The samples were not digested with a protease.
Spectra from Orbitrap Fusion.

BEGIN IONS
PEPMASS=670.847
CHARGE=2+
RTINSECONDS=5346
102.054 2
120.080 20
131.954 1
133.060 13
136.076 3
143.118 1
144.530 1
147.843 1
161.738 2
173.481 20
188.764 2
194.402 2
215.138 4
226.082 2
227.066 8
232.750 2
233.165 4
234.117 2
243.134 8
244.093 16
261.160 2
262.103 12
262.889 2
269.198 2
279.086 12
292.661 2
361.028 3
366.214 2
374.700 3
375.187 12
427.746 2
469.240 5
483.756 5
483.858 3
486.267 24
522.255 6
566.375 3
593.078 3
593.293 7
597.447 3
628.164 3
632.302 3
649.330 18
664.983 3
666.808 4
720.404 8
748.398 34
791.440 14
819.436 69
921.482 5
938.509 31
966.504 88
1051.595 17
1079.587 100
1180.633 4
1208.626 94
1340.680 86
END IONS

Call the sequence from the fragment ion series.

Charge 2+ and m/z 670.847 put the neutral mass of the precursor at 1339.679 Da.

y fragments, read from the C-terminus, starting with one water and one proton (19.018):
y1 133.060: +114.042 = N
y2 262.103: +129.043 = E
y3 375.187: +113.084 = L/I
y4 522.255: +147.068 = F
y5 593.293: +71.038 = A
From the last y ion to the intact peptide (MH+): 747.39 = residues left unassigned

b series (read from the N-terminus; start 1.007, a proton):
b ion 486.267: +485.260 = residues left unassigned
b ion 649.330: +163.063 = Y
b ion 748.398: +99.068 = V
b ion 819.436: +71.038 = A
b ion 966.504: +147.068 = F
b ion 1079.587: +113.083 = L/I
b ion 1208.626: +129.039 = E
What remains between the final b ion and the whole peptide (MH+, less water)? 114.05 = N

Sequence with mass gaps: <485.260>YVAFLEN. Read L as L or I.

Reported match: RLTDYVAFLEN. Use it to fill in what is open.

RLTD weighs 485.260, for the gap of 485.260.
Its calculated mass is 1339.677 Da, and the precursor gives 1339.679.

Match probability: 99%
Assignments: 102.054 [Imm-E]; 120.080 [Imm-F]; 133.060 [y1]; 136.076 [Imm-Y]; 215.138 [internal LT]; 233.165 [internal FL-28]; 243.134 [internal LE]; 244.093 [y2-18]; 261.160 [internal FL]; 262.103 [y2]; 374.700 [b6^2]; 375.187 [y3]; 469.240 [b4-17]; 483.756 [b8^2]; 486.267 [b4]; 522.255 [y4]; 593.293 [y5]; 632.302 [b5-17]; 649.330 [b5]; 720.404 [a6]; 748.398 [b6]; 791.440 [a7]; 819.436 [b7]; 938.509 [a8]; 966.504 [b8]; 1051.595 [a9]; 1079.587 [b9]; 1180.633 [a10]; 1208.626 [b10]; 1340.680 [precursor]